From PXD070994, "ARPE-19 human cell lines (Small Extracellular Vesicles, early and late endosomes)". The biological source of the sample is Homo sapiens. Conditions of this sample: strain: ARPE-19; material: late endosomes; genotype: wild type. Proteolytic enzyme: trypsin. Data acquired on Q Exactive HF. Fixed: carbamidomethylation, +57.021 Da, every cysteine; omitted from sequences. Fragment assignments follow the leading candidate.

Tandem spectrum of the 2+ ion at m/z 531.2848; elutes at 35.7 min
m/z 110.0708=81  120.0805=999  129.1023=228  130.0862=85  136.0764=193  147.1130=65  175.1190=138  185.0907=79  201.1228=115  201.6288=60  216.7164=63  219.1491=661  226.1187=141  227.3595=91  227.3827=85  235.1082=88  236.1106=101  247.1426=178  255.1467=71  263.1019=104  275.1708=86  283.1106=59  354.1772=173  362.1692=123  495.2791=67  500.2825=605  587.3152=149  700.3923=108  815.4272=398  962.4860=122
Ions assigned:
147.1130 → y1
275.1708 → y2
500.2825 → y4
587.3152 → y5
700.3923 → y6
815.4272 → y7
962.4860 → y8
247.1426 → b2
362.1692 → b3
129.1023 → y1-H2O
130.0862 → y1-NH3
219.1491 → a2
185.0907 → internal SP
201.1228 → internal LS
226.1187 → internal PQ
235.1082 → internal FD-CO
263.1019 → internal FD
354.1772 → internal PQQ
120.0805 → imm F
Proposed peptide: VFDLSPQQK - 99%
Mods: none
Elemental formula: C48H76N12O15
Calculated mass: 1060.5553 Da
Mass error: -0.2 ppm
Bond coverage: 7 of 8
Protein: Endoplasmic reticulum-Golgi intermediate compartment protein 2 (ERGIC2, Q96RQ1)
Position in protein: 113-121
Organism: Homo sapiens
Specificity: one end was not made by the enzyme